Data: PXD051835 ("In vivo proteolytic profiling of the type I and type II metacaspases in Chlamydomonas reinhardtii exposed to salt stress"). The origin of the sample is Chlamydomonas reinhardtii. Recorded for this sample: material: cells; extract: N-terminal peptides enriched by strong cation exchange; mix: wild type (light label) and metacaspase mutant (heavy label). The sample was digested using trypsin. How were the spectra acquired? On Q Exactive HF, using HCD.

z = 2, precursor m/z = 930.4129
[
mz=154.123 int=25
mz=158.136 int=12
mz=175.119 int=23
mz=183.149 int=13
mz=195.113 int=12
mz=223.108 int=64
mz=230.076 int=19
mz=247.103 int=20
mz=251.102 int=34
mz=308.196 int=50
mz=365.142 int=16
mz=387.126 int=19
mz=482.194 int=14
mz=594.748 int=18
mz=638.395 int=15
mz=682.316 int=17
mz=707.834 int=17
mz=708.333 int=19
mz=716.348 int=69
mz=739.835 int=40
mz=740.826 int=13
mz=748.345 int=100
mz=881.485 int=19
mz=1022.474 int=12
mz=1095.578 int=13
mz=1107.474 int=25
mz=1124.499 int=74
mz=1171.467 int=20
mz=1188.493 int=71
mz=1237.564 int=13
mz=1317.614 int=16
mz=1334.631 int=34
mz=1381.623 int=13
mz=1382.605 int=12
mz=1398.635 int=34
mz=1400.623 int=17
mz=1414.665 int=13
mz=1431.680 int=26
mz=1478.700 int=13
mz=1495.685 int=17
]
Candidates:
  SYNPPLPSIFM(+15.99)DAAANN with a sodium ion in place of a proton (+21.982 Da); the site is not settled | 40%
  another sequence or form | 60%
Peak labels:
ion	m/z
a2+	223.108
y2-NH3+	230.076
y2+	247.103
b2+	251.102
int. PPL	308.196
b3+	365.142
y11-CH4SO+	1124.499
y11-NH3+	1171.467
y11+	1188.493
y13-CH4SO+	1334.631
b12-H2O+	1382.605
y13+	1398.635
b12+	1400.623
y14-CH4SO+	1431.680
y14+	1495.685